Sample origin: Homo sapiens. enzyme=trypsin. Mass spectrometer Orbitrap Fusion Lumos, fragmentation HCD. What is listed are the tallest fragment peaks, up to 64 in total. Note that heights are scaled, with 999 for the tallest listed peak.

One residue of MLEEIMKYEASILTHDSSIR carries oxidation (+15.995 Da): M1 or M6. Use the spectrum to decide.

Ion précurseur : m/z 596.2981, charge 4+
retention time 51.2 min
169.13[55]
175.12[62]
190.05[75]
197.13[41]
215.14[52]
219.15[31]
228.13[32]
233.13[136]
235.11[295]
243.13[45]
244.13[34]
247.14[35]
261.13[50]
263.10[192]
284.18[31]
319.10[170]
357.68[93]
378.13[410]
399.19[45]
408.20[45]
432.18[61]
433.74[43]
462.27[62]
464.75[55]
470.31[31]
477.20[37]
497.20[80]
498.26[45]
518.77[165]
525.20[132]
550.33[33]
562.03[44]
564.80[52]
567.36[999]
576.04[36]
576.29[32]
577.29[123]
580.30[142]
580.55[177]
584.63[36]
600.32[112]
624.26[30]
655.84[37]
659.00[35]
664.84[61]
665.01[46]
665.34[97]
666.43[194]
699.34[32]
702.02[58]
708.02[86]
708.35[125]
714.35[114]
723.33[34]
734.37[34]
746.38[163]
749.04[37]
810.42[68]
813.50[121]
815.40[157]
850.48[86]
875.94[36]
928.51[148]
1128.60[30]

The evidence from b2 at 261.13, y17+++ at 665.01 and y18+++ at 708.02 fits M1 and not M6. The modification is on M1: M[Oxidation]LEEIMKYEASILTHDSSIR.

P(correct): 0.98
Ions assigned: 580.55: parent-CH4SO++++ iso1, 746.38: y13++, 815.40: y7, 580.30: parent-CH4SO++++, 233.13: a2, 708.35: y18+++ iso1, 577.29: y5, 714.35: y6, 600.32: y11++, 665.34: y17+++ iso1, 357.68: y6++, 708.02: y18+++, 810.42: y14++, 462.27: y4, 175.12: y1, 664.84: y12++, 464.75: y8++, 564.80: y10++, 261.13: b2, 665.01: y17+++, 408.20: y7++, 197.13: b2-CH4SO, 655.84: y12-H2O++, 875.94: y15++, 699.34: b6-CH4SO, 1128.60: y10
Apparently also in the isolation window: DFDFVPPVVR, 2+, precursor 595.81. Ions: 263.10: b2, 378.13: b3, 470.31: y4, 525.20: b4, 567.36: y5, 624.26: b5, 666.43: y6, 813.50: y7